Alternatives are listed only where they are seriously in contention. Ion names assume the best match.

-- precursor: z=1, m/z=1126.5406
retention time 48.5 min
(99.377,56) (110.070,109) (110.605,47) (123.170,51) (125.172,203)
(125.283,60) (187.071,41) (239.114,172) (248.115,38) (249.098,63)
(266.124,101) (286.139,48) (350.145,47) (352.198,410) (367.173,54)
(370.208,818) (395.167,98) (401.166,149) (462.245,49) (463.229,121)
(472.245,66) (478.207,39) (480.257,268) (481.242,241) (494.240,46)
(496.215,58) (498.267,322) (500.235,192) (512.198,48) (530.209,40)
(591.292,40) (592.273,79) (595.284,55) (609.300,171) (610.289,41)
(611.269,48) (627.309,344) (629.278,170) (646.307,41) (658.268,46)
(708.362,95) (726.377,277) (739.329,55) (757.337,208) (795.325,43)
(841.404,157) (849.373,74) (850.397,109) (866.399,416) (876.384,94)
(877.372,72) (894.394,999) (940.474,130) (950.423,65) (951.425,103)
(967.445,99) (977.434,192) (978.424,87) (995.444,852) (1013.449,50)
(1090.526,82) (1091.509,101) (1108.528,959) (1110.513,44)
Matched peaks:
mz,ion
370.208,y3 +HTL
498.267,y4 +Q
627.309,y5 +E
726.377,y6 +V
841.404,y7 +D
940.474,y8 +V
187.071,b2 +GE
286.139,b3 +V
401.166,b4 +D
500.235,b5 +V
629.278,b6 +E
757.337,b7 +Q
894.394,b8 +H
995.444,b9 +T
352.198,y3-H2O
480.257,y4-H2O
609.300,y5-H2O
708.362,y6-H2O
611.269,b6-H2O
739.329,b7-H2O
876.384,b8-H2O
877.372,b8-NH3
977.434,b9-H2O
978.424,b9-NH3
866.399,a8
967.445,a9
1108.528,parent-H2O
239.114,int(HT)
266.124,int(QH)
367.173,int(QHT)
395.167,int(EQH)
496.215,int(EQHT)
110.070,Imm-H
Match: GEVDVEQHTL
Assignment confidence: confident
Runners-up: none close
Modifications: none
Formula: C47H75N13O19
Mass error: +2.8 ppm
Matched intensity: 79%
Bond coverage: 8 of 9
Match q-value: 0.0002
Observed mass: 1125.533 Da

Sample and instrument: The sample comes from Homo sapiens. Recorded for this sample: strain: HMy2.C1R transfected with HLA-B*40:02; material: B lymphoblastoid cells; extract: HLA class I-bound peptides (W6/32 immunoaffinity, acid elution). The samples were not digested with a protease. MS/MS on Q Exactive, fragmentation by HCD.